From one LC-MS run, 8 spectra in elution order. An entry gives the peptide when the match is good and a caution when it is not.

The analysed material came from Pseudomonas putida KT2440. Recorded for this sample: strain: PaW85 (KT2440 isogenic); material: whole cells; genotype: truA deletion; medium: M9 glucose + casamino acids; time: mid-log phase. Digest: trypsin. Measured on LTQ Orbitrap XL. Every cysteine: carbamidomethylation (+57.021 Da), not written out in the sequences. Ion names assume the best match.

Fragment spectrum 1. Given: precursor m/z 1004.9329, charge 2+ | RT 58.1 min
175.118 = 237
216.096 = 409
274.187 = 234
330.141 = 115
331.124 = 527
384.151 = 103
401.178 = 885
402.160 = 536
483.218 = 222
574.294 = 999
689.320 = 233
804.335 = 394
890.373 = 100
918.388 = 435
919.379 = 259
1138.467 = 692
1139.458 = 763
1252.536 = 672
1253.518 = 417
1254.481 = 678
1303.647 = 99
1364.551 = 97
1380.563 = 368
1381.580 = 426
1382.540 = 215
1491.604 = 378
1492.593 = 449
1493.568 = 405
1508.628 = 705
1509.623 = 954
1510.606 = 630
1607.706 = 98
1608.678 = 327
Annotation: 175.12: y_1 +R, 274.19: y_2 +V, 574.29: y_5 +GNE, 689.32: y_6 +D, 804.34: y_7 +D, 918.39: y_8 +N, 1138.47: y_10 +GY, 1252.54: y_11 +N, 1380.56: y_12 +Q, 1508.63: y_13 +Q, 1607.71: y_14 +V, 216.10: b_2 +TN, 331.12: b_3 +N[Deamidated], 402.16: b_4 +A, 1492.59: b_14, 1491.60: y_13-NH3, 384.15: b_4-H2O, 483.22: b_5-H2O, 1509.62: y_13 isotope
Peptide candidates: {"TNN[Deamidated]AVQQNGYNDDGNEVR": "moderate", "TNNAVQQN[Deamidated]GYNDDGNEVR": "very weak", "TNNAVQQNGYN[Deamidated]DDGNEVR": "very weak"}
Protein match: Outer-membrane porin D (oprQ, Q88R66)

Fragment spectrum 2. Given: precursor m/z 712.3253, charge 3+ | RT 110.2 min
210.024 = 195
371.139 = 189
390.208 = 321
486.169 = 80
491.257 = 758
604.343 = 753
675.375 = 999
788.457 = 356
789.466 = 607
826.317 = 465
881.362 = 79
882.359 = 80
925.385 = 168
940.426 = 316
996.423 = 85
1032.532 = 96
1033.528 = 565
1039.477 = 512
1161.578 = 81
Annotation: 826.32: y_7, 925.39: y_8 +V, 996.42: y_9 +A, 1039.48: b_9
Peptide candidates: {"EGIHPNYEVVAVTCSCGNK isolated at M+1": "strong"}
Matched intensity: 18%; Protein match: Large ribosomal subunit protein bL31 (rpmE, Q88CU3); Order not shown by the fragments: E1-V9, T13-K19

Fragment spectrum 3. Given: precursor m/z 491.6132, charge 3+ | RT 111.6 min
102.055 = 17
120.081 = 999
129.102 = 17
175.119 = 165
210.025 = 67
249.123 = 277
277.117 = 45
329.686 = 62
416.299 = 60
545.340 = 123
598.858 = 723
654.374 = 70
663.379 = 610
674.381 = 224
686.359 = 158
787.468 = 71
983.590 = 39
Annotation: 175.12: y_1 +R, 416.30: y_3 +LK, 545.34: y_4 +E, 674.38: y_5 +E, 787.47: y_6 +I, 983.59: y_8 +PV, 598.86: y_10++ +GR, 663.38: y_11++ +E, 277.12: b_2 +FE, 686.36: b_6, 654.37: y_11-H2O++, 249.12: a_2, 102.06: immonium E, 120.08: immonium F
Peptide candidates: {"FEGRPVIEELKR": "very strong"}
Precursor mass error: +2.1 ppm; Matched intensity: 96%; Protein match: Small ribosomal subunit protein uS8 (rpsH, Q88QM1); Termini: one end was not made by the enzyme; Order not shown by the fragments: G3-R4, P5-V6, L10-K11

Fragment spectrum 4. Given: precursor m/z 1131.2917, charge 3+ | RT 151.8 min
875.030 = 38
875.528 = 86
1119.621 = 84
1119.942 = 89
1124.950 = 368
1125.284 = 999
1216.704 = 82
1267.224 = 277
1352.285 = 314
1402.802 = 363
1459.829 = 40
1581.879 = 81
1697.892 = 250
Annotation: 875.03: y_16++, 1216.70: y_22++, 1267.22: y_23++ +T, 1352.29: y_25++ +GL, 1402.80: y_26++ +T, 1124.95: parent-H2O+++, 1125.28: parent-NH3+++, 875.53: y_16++ isotope
Peptide candidates: {"QTDELTGLTNIEVLDVKDRPAAGKEIRPAIK isolated at M+1": "weak"}

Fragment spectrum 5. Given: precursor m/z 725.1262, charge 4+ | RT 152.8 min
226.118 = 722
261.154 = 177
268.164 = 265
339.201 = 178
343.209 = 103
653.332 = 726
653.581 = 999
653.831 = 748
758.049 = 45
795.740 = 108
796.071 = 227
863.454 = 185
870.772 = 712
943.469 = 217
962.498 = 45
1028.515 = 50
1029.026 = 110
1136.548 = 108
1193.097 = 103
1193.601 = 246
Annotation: 261.15: y_2 +NK, 863.45: y_17++, 943.47: y_18++ +C, 1028.52: y_20++ +GL, 1136.55: y_22++ +SE, 758.05: y_22+++, 1193.10: y_23++ +L, 795.74: y_23+++, 870.77: y_25+++ +PQ, 653.33: y_25++++, 268.16: b_3-H2O, 339.20: int PQL, 653.58: y_25++++ isotope, 653.83: y_25++++ 2nd isotope, 796.07: y_23+++ isotope, 1193.60: y_23++ isotope
Peptide candidates: {"VSVPQLSEGLCGASRPGHFEGVATVVNK isolated at M+2": "strong"}
Matched intensity: 84%; Protein match: Pantothenate synthetase (panC, Q88DW8); Order not shown by the fragments: V1-V3, P4-Q5, S7-E8, G9-L10, G12-V26, N27-K28

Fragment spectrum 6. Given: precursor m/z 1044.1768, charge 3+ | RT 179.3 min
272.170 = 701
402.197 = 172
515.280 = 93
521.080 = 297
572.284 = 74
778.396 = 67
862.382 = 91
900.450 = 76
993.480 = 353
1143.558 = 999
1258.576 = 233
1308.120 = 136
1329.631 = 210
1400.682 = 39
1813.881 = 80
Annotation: 862.38: y_7, 1143.56: y_10 +PAL, 572.28: y_10++, 1258.58: y_11 +D, 1329.63: y_12 +A, 402.20: b_4, 515.28: b_5 +I, 778.40: b_14++, 900.45: b_16++ +ML, 993.48: b_18++ +AD
Peptide candidates: {"SDKAIGEIFVTHQEMLADPALTDDVEQR isolated at M+2": "strong"}
Matched intensity: 65%; Protein match: phosphoenolpyruvate--protein phosphotransferase (fruB, Q88PQ5); Order not shown by the fragments: S1-A4, G6-E14, M15-L16, P19-L21, T22-R28

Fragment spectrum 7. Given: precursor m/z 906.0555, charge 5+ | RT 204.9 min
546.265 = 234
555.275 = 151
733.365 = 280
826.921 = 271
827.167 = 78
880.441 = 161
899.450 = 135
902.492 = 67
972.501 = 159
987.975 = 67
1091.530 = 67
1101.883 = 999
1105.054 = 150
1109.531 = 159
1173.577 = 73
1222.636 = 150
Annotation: 1101.88: y_30+++, 733.37: b_6, 880.44: b_7 +F, 1109.53: b_9 +QT, 555.28: b_9++, 1222.64: b_10 +L, 1091.53: b_9-H2O, 546.27: b_9-H2O++
Peptide candidates: {"RLDANYFQTLPYLQNFNEGKGTHLETVVGVHVEPFGGYSK isolated at M+1": "weak", "RLDANYFQTLPYLQNFN[Deamidated]EGKGTHLETVVGVHVEPFGGYSK": "very weak", "RLDANYFQTLPYLQN[Deamidated]FNEGKGTHLETVVGVHVEPFGGYSK": "very weak"}

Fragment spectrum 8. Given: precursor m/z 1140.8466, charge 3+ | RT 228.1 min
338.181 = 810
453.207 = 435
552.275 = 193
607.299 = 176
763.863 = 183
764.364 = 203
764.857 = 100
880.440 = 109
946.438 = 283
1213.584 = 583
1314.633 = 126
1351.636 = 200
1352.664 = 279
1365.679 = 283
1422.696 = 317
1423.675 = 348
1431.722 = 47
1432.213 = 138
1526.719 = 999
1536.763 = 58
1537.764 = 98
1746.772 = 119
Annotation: 338.18: y_2 +YR, 453.21: y_3 +D, 552.28: y_4 +V, 880.44: y_7 +NTL, 1351.64: y_11, 1422.70: y_12 +A
Peptide candidates: {"FIENGGPNGGDGGDGGSVYM[Oxidation]VADENLNTLVDYR isolated at M+2": "weak", "FIEN[Deamidated]GGPNGGDGGDGGSVYM[Oxidation]VADENLNTLVDYR isolated at M+1": "very weak", "FIENGGPN[Deamidated]GGDGGDGGSVYM[Oxidation]VADENLNTLVDYR isolated at M+1": "very weak"}